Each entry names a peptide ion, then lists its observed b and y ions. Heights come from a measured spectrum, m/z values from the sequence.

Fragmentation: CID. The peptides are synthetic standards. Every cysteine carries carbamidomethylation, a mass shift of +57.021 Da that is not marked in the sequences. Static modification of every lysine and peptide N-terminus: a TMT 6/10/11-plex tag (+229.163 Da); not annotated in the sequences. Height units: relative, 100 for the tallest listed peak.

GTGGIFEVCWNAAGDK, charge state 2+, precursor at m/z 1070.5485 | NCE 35
[376.276, 65] = y1
[388.239, 5] = b2
[445.261, 5] = b3
[491.303, 7] = y2
[502.282, 16] = b4
[548.324, 28] = y3
[615.366, 26] = b5
[619.361, 26] = y4
[689.835, 2] = y10 2+
[690.398, 26] = y5
[762.435, 30] = b6
[763.369, 7] = y11 2+
[804.441, 28] = y6
[891.477, 86] = b7
[927.456, 5] = y15 2+
[990.546, 100] = b8
[1150.551, 95] = y8
[1249.620, 51] = y9
[1336.656, 19] = b10
[1378.662, 28] = y10
[1450.699, 26] = b11
[1521.736, 30] = b12
[1525.731, 37] = y11
[1592.773, 26] = b13
[1638.815, 5] = y12
[1649.794, 5] = b14
[1695.836, 5] = y13
[1752.858, 9] = y14
[1764.821, 81] = b15
[1853.905, 5] = y15

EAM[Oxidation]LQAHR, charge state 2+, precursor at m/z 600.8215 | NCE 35
[175.119, 35] = y1
[256.140, 4] = y4 2+
[312.178, 12] = y2
[312.682, 3] = y5 2+
[359.213, 50] = b1
[383.215, 14] = y3
[386.200, 2] = y6 2+
[421.719, 2] = y7 2+
[430.250, 24] = b2
[511.274, 26] = y4
[577.285, 39] = b3
[624.358, 19] = y5
[690.369, 7] = b4
[771.393, 14] = y6
[818.428, 18] = b5
[842.430, 32] = y7
[889.465, 31] = b6
[1026.524, 100] = b7

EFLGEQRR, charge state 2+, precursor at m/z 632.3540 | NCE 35
[331.220, 7] = y2
[359.213, 20] = b1
[453.251, 20] = y7 2+
[459.279, 22] = y3
[506.281, 11] = b2
[545.298, 33] = b7 2+
[588.321, 17] = y4
[619.365, 12] = b3
[645.343, 9] = y5
[676.387, 7] = b4
[758.427, 7] = y6
[805.429, 57] = b5
[905.495, 18] = y7
[933.488, 12] = b6
[1089.589, 100] = b7

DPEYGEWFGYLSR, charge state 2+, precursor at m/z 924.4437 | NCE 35
[345.197, 46] = b1
[375.235, 1] = y3
[442.250, 1] = b2
[529.259, 1] = y8 2+
[538.298, 1] = y4
[571.292, 15] = b3
[595.320, 6] = y5
[734.356, 10] = b4
[742.388, 6] = y6
[791.377, 9] = b5
[928.468, 11] = y7
[1057.510, 3] = y8
[1106.499, 8] = b7
[1114.532, 14] = y9
[1253.568, 7] = b8
[1277.595, 22] = y10
[1310.589, 6] = b9
[1406.638, 2] = y11
[1473.652, 7] = b10
[1503.690, 100] = y12
[1586.736, 3] = b11
[1673.769, 3] = b12

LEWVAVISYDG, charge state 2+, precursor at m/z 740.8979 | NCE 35
[343.254, 5] = b1
[354.130, 8] = y3
[441.162, 38] = y4
[472.297, 4] = b2
[554.246, 61] = y5
[653.314, 12] = y6
[658.376, 7] = b3
[724.351, 22] = y7
[757.445, 13] = b4
[823.420, 3] = y8
[828.482, 13] = b5
[927.550, 100] = b6
[1009.499, 4] = y9
[1040.634, 86] = b7
[1127.666, 12] = b8
[1138.542, 1] = y10